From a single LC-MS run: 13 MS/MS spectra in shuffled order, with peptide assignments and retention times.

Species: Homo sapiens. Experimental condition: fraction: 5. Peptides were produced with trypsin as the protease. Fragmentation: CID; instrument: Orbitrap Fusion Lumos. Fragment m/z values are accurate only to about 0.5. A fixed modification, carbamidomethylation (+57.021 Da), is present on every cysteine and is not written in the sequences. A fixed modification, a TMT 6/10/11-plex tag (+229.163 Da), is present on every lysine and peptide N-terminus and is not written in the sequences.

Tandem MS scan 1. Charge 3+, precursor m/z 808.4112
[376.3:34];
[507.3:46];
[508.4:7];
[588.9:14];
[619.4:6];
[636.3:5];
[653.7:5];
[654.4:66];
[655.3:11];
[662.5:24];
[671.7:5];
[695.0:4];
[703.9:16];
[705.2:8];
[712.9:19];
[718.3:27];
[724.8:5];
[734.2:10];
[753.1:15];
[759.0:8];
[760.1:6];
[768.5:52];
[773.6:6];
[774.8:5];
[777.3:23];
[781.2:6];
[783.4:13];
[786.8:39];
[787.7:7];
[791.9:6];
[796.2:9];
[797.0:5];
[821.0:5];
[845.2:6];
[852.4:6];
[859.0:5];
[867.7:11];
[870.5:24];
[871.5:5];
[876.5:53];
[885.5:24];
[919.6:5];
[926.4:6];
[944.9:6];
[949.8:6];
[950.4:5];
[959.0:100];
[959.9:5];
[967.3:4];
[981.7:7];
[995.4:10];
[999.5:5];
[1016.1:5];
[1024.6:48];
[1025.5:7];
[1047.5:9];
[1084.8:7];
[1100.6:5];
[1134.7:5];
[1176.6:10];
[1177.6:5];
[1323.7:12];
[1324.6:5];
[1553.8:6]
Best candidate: LEFVSNQEFTESEFMK
P(correct): 99%
Peak labels: 376.3 y1+, 507.3 y2+, 508.4 y2+ isotope, 588.9 b8++, 619.4 b3+, 636.3 y3-H2O+, 654.4 y3+, 655.3 y3+ isotope, 662.5 b9++, 703.9 b10-H2O++, 712.9 b10++, 718.3 b4+, 753.1 y10++, 768.5 b11-H2O++, 777.3 b11++, 783.4 y4+, 821.0 b12++, 852.4 y5-H2O+, 870.5 y5+, 871.5 y5+ isotope, 876.5 b13-H2O++, 885.5 b13++, 919.6 b6+, 959.0 b14++, 999.5 y6+, 1024.6 b15++, 1047.5 b7+, 1100.6 y7+, 1176.6 b8+, 1177.6 b8+ isotope, 1323.7 b9+, 1324.6 b9+ isotope, 1553.8 b11+
RT (min): 120.8

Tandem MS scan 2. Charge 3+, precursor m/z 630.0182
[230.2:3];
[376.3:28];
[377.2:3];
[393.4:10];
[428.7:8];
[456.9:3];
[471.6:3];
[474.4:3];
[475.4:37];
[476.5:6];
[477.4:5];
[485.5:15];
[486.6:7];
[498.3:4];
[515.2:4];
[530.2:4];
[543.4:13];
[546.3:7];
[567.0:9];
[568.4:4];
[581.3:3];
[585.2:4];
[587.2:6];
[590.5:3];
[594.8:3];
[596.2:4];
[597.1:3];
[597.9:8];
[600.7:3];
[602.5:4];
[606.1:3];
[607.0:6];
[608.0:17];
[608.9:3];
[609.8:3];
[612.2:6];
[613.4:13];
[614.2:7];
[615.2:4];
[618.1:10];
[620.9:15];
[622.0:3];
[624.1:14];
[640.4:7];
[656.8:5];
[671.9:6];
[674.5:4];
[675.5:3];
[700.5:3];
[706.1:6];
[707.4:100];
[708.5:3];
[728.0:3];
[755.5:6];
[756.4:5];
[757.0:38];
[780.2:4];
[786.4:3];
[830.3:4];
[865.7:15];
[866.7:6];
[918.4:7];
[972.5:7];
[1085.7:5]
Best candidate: QVDEEAALEQAVK
P(correct): 99%
Peak labels: 376.3 y1+, 377.2 y1+ isotope, 475.4 y2+, 476.5 y2+ isotope, 485.5 y7-H2O++, 543.4 b8++, 546.3 y3+, 608.0 b9++, 624.1 p-H2O+++, 674.5 y4+, 707.4 b11++, 757.0 b12++, 830.3 b5+, 972.5 b7+, 1085.7 b8+
RT (min): 77.8

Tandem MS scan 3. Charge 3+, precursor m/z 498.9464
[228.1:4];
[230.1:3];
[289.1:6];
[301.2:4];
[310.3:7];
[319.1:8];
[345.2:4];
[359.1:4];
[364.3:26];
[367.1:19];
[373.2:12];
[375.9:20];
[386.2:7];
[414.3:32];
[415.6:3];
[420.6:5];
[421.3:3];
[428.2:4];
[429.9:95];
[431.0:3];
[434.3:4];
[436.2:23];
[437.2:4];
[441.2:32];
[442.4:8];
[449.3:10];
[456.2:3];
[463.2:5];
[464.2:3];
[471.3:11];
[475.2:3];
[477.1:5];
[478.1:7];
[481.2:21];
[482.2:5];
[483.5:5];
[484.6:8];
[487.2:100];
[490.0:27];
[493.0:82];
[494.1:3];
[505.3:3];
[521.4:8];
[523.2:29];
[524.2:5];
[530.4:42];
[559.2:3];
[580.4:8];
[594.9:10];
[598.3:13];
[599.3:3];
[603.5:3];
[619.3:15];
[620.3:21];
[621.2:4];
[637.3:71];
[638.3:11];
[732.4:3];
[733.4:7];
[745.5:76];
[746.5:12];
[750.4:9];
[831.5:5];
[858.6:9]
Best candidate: AIPSFLNSFNR
P(correct): 99%
Peak labels: 289.1 y2+, 301.2 b1+, 319.1 y5++, 364.3 b5-H2O++, 373.2 b5++, 375.9 y6++, 414.3 b2+, 429.9 b6++, 436.2 y3+, 437.2 y3+ isotope, 449.3 y7++, 487.2 b7++, 505.3 y4-H2O+, 521.4 b8-H2O++, 523.2 y4+, 524.2 y4+ isotope, 530.4 b8++, 580.4 b4-H2O+, 594.9 b9-H2O++, 598.3 b4+, 599.3 b4+ isotope, 619.3 y5-H2O+, 620.3 y5-NH3+, 621.2 y5-NH3+ isotope, 637.3 y5+, 638.3 y5+ isotope, 732.4 y6-H2O+, 745.5 b5+, 746.5 b5+ isotope, 750.4 y6+, 858.6 b6+
RT (min): 110.0

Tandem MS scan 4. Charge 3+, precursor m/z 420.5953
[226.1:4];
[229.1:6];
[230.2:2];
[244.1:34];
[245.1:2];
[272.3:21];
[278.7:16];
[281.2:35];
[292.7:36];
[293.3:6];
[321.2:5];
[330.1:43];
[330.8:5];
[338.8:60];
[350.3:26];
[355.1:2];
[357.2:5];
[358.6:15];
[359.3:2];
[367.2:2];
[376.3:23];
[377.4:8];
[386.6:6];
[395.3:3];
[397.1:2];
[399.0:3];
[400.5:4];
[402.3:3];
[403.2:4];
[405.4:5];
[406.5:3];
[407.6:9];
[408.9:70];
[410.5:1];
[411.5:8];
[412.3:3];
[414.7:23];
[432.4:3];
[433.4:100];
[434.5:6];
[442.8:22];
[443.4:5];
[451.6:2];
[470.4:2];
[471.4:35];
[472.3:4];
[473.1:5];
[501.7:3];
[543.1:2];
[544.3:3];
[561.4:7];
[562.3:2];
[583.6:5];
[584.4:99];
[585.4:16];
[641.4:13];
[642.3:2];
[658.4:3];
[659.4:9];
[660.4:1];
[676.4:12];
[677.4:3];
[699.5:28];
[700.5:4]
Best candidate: QLIDQGK
P(correct): 99%
Peak labels: 281.2 y3++, 338.8 y4++, 350.3 b4++, 359.3 y1-NH3+, 376.3 y1+, 377.4 y1+ isotope, 395.3 y5++, 433.4 y2+, 434.5 y2+ isotope, 442.8 b6++, 471.4 b2+, 472.3 b2+ isotope, 544.3 y3-NH3+, 561.4 y3+, 562.3 y3+ isotope, 584.4 b3+, 585.4 b3+ isotope, 659.4 y4-NH3+, 660.4 y4-NH3+ isotope, 676.4 y4+, 677.4 y4+ isotope, 699.5 b4+, 700.5 b4+ isotope
RT (min): 45.2

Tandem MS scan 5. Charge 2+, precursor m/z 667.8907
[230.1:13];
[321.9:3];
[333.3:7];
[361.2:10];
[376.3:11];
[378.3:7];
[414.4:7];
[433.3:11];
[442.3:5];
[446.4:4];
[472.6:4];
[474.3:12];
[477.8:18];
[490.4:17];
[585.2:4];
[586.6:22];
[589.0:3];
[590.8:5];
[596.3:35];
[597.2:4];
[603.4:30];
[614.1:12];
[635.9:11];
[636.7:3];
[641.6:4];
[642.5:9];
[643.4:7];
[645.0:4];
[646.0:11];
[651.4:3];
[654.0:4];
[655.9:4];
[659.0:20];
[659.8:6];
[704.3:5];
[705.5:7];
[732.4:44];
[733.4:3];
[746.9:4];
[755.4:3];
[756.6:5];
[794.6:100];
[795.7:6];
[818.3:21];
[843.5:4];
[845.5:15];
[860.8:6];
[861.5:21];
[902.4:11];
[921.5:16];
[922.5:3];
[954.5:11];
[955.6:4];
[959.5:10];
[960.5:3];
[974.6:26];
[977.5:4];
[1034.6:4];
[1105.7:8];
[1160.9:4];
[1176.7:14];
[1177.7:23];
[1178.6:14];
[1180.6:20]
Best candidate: MLEELNK
P(correct): 99%
Peak labels: 333.3 a1+, 361.2 b1+, 376.3 y1+, 446.4 a2+, 474.3 b2+, 490.4 y2+, 603.4 b3+ or y3+, 659.0 p-H2O++, 732.4 b4+ or y4+, 843.5 y5-H2O+, 845.5 b5+, 861.5 y5+, 959.5 b6+, 960.5 b6+ isotope, 974.6 y6+
RT (min): 75.3

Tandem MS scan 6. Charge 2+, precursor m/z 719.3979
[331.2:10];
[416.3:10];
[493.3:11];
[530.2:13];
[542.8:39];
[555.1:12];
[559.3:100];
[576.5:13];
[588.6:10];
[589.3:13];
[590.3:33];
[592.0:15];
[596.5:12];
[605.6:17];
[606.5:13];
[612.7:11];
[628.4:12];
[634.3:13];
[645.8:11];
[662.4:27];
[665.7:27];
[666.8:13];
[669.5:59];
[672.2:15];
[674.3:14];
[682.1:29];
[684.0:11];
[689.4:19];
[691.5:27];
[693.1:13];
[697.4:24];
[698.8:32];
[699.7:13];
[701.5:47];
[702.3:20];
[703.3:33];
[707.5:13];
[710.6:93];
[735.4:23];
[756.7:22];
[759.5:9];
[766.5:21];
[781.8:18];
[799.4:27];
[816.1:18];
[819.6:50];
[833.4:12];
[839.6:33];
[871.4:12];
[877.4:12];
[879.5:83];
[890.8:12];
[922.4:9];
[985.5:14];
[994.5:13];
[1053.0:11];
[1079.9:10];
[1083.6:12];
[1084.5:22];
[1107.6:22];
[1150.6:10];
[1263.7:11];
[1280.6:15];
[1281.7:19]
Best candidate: TLDLSYNNIR
P(correct): 99%
Peak labels: 331.2 b1+, 416.3 a2+, 559.3 b3+, 710.6 p-H2O++, 759.5 b5+, 766.5 y6+, 879.5 y7+, 922.4 b6+, 994.5 y8+, 1107.6 y9+, 1150.6 b8+, 1263.7 b9+
RT (min): 73.9

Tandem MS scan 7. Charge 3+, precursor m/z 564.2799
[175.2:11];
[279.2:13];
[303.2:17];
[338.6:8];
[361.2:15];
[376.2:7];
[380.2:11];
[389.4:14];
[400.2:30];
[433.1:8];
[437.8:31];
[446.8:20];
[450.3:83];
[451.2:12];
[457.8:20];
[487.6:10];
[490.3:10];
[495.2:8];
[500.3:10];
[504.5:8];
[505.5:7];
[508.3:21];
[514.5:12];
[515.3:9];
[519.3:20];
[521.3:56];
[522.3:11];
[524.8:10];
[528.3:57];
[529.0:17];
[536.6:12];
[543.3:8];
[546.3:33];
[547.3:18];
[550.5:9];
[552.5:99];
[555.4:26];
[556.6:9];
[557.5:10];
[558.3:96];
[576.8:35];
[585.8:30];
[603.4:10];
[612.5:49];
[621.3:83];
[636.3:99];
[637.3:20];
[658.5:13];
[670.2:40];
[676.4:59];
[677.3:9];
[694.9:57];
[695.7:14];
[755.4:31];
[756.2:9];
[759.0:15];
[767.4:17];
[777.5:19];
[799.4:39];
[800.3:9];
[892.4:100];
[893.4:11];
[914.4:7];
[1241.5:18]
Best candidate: LFGETDYDAFQR
P(correct): 99%
Peak labels: 175.2 y1+, 303.2 y2+, 389.4 b5++, 400.2 y6++, 437.8 b6-H2O++, 446.8 b6++, 450.3 y3+, 451.2 y3+ isotope, 457.8 y7++, 490.3 b2+, 508.3 y8++, 519.3 a3+ or b7-H2O++, 521.3 y4+, 522.3 y4+ isotope, 528.3 b7++, 558.3 p-H2O+++, 576.8 b8-H2O++, 585.8 b8++, 612.5 b9-H2O++, 621.3 b9++, 636.3 y5+, 637.3 y5+ isotope, 658.5 b4-H2O+, 676.4 b4+, 677.3 b4+ isotope, 694.9 b10++, 759.0 b11++, 777.5 b5+, 799.4 y6+, 800.3 y6+ isotope, 892.4 b6+, 893.4 b6+ isotope, 914.4 y7+, 1241.5 b9+
RT (min): 93.9

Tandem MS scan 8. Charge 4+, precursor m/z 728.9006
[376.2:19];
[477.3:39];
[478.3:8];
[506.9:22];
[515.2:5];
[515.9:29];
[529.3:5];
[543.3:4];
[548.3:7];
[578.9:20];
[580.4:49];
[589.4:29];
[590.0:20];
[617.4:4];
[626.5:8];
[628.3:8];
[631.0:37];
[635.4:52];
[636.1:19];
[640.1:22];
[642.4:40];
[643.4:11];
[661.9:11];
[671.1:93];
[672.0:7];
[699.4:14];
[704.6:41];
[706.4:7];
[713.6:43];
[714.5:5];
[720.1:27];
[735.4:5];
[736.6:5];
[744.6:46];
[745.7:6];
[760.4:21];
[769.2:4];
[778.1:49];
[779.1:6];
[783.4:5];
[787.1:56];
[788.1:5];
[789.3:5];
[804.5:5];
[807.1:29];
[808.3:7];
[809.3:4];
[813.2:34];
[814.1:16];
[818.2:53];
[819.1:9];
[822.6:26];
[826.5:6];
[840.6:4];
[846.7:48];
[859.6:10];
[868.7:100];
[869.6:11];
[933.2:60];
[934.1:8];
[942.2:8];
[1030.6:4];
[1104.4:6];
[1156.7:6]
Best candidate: ALDLPSSGEGLAFFTFPNIASATK
P(correct): 99%
Peak labels: 376.2 y1+, 477.3 y2+, 478.3 y2+ isotope, 515.9 y8++, 529.3 b3+, 548.3 y3+, 578.9 b10++, 589.4 y9++, 617.4 y4-H2O+, 635.4 y4+, 640.1 y10++, 642.4 b4+, 643.4 b4+ isotope, 661.9 b12-H2O++, 671.1 b12++, 706.4 y5+, 713.6 y11++, 735.4 b13-H2O++, 744.6 b13++, 787.1 y12++, 818.2 b14++, 822.6 y13++, 826.5 b6+, 859.6 b15-H2O++, 868.7 b15++, 933.2 b16-H2O++ or y7+, 942.2 b16++, 1030.6 y8+, 1156.7 b10+
RT (min): 157.7

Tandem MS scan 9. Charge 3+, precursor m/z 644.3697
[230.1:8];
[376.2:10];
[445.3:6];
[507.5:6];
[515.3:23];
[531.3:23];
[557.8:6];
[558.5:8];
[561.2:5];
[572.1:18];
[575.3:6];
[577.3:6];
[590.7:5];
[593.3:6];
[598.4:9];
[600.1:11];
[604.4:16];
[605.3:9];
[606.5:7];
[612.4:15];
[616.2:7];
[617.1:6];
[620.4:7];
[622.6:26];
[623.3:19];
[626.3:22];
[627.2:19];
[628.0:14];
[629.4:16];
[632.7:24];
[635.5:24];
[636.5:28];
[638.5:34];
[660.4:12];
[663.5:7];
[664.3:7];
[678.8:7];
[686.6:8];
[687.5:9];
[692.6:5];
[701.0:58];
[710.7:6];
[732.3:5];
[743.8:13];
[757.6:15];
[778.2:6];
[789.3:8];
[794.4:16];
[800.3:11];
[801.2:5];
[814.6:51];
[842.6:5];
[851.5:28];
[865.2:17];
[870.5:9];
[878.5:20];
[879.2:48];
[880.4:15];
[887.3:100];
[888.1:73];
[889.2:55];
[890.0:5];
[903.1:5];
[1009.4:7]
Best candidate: NTINKLEELNER
P(correct): 99%
Peak labels: 445.3 b2+, 515.3 b5++, 531.3 y4+, 558.5 b3+, 572.1 b6++, 636.5 b7++, 638.5 p-H2O+++, 660.4 y5+, 687.5 y9++, 701.0 b8++, 743.8 y10++, 757.6 b9++, 789.3 y6+, 794.4 y11++, 814.6 b10++, 879.2 b11++
RT (min): 67.2

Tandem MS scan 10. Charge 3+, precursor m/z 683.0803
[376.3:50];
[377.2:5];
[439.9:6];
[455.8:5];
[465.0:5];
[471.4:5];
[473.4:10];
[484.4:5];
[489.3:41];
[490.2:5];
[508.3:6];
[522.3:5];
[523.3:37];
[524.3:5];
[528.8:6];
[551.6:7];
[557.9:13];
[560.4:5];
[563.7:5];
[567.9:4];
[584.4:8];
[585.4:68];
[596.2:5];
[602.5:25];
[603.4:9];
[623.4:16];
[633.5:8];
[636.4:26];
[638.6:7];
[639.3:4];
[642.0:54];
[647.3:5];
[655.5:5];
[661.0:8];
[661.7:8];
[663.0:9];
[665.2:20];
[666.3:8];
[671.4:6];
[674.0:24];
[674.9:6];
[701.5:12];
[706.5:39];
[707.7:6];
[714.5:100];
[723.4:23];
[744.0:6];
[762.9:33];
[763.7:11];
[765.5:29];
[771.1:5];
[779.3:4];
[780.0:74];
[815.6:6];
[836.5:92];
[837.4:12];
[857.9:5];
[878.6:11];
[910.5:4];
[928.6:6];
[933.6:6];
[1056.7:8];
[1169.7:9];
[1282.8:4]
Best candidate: VNLTGTIQLLEIM[Oxidation]K
P(correct): 99%
Peak labels: 376.3 y1+, 377.2 y1+ isotope, 439.9 y5++, 455.8 b7-H2O++, 465.0 b7++, 523.3 y2+, 524.3 y2+ isotope, 528.8 b8++, 560.4 y7++, 585.4 b9++, 636.4 y3+, 642.0 b10++, 706.5 b11++, 714.5 b5+, 762.9 b12++, 765.5 y4+, 815.6 b6+, 836.5 b13++, 878.6 y5+, 928.6 b7+, 1056.7 b8+, 1169.7 b9+, 1282.8 b10+
RT (min): 135.6

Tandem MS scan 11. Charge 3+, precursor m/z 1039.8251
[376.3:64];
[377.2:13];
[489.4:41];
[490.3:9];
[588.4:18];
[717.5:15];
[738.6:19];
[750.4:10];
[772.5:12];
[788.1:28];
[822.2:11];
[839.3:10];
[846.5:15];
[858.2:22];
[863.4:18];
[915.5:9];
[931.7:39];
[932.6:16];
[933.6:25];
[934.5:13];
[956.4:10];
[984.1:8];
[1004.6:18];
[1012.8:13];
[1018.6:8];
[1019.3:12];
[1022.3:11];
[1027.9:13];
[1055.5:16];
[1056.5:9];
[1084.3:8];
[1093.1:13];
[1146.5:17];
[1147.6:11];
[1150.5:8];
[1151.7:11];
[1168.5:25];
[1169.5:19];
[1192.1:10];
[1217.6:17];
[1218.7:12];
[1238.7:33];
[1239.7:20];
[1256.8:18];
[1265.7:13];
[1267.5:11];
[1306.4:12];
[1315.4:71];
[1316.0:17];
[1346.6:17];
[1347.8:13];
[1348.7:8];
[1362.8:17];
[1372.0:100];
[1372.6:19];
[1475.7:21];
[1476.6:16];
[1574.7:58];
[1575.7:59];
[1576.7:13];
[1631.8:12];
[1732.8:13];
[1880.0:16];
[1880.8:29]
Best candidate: NWDQEDEAEEVGTFSM[Oxidation]ASEEVLK
P(correct): 99%
Peak labels: 376.3 y1+, 377.2 y1+ isotope, 489.4 y2+, 490.3 y2+ isotope, 588.4 y3+, 717.5 y4+, 772.5 y12++, 788.1 b11++, 822.2 y13++, 846.5 y5+, 915.5 y6-H2O+, 931.7 b14-H2O++, 933.6 y6+, 934.5 y6+ isotope, 984.1 b15++, 1004.6 y7+, 1093.1 b17++, 1146.5 b7+, 1147.6 b7+ isotope, 1151.7 y8+, 1192.1 b19-H2O++, 1217.6 b8+, 1218.7 b8+ isotope, 1238.7 y9+, 1239.7 y9+ isotope, 1265.7 b20++, 1315.4 b21++, 1346.6 b9+, 1347.8 b9+ isotope, 1362.8 b22-H2O++, 1372.0 b22++, 1475.7 b10+, 1476.6 b10+ isotope, 1574.7 b11+, 1575.7 b11+ isotope, 1631.8 b12+, 1732.8 b13+, 1880.0 b14+
RT (min): 112.6

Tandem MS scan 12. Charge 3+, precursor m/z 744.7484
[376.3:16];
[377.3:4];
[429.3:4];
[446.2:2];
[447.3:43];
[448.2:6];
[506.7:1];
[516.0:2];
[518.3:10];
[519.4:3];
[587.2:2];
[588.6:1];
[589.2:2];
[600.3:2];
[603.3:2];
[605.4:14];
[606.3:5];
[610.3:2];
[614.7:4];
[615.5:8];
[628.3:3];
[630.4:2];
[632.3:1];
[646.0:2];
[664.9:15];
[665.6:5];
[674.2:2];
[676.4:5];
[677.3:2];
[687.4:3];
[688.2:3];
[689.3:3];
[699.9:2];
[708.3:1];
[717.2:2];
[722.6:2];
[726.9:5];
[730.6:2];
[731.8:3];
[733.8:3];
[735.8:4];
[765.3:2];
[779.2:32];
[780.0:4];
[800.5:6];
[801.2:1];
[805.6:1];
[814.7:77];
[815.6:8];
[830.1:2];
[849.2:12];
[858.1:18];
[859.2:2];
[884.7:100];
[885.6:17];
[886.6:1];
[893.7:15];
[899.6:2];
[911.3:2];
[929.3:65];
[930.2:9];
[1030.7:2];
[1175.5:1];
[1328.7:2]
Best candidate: ICQADIVEAVDIASAAK
P(correct): 99%
Peak labels: 376.3 y1+, 377.3 y1+ isotope, 429.3 y2-H2O+, 447.3 y2+, 448.2 y2+ isotope, 518.3 y3+, 519.4 y3+ isotope, 603.3 a3+, 605.4 y4+, 615.5 b9++, 664.9 b10++, 676.4 y5+, 677.3 y5+ isotope, 779.2 b12++, 814.7 b13++, 849.2 b14-H2O++, 858.1 b14++, 884.7 b15-H2O++, 893.7 b15++, 929.3 b16++
RT (min): 127.4

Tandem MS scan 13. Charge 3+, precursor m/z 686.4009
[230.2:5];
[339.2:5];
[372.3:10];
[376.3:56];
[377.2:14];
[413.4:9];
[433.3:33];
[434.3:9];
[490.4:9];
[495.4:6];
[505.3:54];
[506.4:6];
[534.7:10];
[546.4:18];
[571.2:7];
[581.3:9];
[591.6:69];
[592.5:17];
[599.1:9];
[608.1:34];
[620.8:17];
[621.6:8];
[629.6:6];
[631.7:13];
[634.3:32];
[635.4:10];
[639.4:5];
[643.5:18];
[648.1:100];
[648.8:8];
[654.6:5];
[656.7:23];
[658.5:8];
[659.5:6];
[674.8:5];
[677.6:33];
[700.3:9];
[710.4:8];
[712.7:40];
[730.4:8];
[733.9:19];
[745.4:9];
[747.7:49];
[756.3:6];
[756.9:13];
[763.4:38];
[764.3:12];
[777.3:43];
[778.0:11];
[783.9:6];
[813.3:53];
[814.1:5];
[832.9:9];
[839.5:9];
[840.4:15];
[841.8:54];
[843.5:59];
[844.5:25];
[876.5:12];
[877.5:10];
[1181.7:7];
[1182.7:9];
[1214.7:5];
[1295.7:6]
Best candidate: TQLASLPQIIEEEK
P(correct): 99%
Peak labels: 230.2 b2++, 376.3 y1+, 377.2 y1+ isotope, 495.4 y6++, 505.3 y2+, 506.4 y2+ isotope, 534.7 b8++, 591.6 b9++, 608.1 y8++, 634.3 y3+, 635.4 y3+ isotope, 643.5 b4+, 648.1 b10++, 712.7 b11++, 730.4 b5+, 745.4 y4-H2O+, 763.4 y4+, 764.3 y4+ isotope, 777.3 b12++, 841.8 b13++, 843.5 b6+, 844.5 b6+ isotope, 876.5 y5+, 1181.7 b9+, 1214.7 y8+
RT (min): 115.7